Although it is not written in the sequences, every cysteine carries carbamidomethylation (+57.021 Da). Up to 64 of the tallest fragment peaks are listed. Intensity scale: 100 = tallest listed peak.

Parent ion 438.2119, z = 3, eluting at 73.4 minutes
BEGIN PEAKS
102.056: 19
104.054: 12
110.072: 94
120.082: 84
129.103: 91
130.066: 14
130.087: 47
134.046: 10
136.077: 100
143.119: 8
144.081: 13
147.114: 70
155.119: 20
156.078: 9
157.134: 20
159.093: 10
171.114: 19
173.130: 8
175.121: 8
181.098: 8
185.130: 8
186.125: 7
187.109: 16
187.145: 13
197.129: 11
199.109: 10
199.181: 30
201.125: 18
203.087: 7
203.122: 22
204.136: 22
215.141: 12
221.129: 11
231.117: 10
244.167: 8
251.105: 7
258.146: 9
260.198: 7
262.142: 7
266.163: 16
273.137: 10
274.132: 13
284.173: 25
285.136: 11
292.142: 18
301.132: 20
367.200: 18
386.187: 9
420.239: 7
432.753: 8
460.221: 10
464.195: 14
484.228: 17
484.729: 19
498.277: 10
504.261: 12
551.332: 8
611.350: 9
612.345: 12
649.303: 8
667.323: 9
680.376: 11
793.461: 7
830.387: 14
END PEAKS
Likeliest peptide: PTFHYYHYGK
P(correct): 0.99
Calculated mass: 1311.6037 Da | Mass error: +7.8 ppm | Explained intensity: 59% | Species: Homo sapiens
Marked peaks:
- imm(Y), 136.077
- imm(H), 110.072
- y_1-H2O, 129.103
- imm(F), 120.082
- y_1, 147.114
- y_1-NH3, 130.087
- y_2, 204.136
- internal HY, 301.132
- y_7++ iso1, 484.729
- a_2, 171.114
- y_3, 367.200
- y_7++, 484.228
- y_2-NH3, 187.109
- y_6, 830.387
- internal HYY, 464.195
- y_4, 504.261
- internal FH, 285.136
- internal HY-CO, 273.137
- b_2, 199.109
- internal TFH, 386.187
- y_5, 667.323
- b_2-H2O, 181.098
- y_2-H2O, 186.125

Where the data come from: Source species: Homo sapiens. The fragments were produced by HCD.